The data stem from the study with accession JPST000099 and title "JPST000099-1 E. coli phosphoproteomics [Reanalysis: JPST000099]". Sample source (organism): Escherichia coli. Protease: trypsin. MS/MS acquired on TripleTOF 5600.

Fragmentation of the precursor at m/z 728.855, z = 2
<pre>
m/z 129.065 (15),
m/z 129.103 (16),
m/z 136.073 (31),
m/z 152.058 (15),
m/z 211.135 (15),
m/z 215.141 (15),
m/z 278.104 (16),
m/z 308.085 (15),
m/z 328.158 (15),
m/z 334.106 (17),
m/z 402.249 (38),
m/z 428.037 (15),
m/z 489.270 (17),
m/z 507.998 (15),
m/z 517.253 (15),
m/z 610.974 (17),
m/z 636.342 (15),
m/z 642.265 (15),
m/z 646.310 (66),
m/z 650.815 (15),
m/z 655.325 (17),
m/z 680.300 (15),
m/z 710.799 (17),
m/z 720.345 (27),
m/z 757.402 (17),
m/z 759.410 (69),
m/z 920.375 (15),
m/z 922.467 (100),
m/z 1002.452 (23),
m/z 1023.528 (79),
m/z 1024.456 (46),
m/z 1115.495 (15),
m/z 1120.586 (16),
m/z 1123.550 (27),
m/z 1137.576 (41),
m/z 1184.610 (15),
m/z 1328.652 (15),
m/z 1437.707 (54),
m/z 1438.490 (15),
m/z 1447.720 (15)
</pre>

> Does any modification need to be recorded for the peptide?
No, none.

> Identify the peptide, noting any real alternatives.
GVYNTYIEDNLR
Est. probability: 99%

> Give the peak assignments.
402.25 is y3, 646.31 is y5, 759.41 is y6, 922.47 is y7, 1023.53 is y8, 1137.58 is y9, 650.82 is y10 2+, 517.25 is b5-H2O, 680.30 is b6-H2O, 129.10 is a2, 720.35 is precursor-NH3 2+, 136.07 is imm(Y)

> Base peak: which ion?
m/z 922.467 is y7: the last 7 residues (YIEDNLR), charge 1+.

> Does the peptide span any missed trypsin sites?
None.

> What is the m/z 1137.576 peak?
The annotation at m/z 1137.576 is y9, which stands for the last 9 residues (NTYIEDNLR), charge 1+.

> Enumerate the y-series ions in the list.
y3, y5, y6, y7, y8, y9 and y10.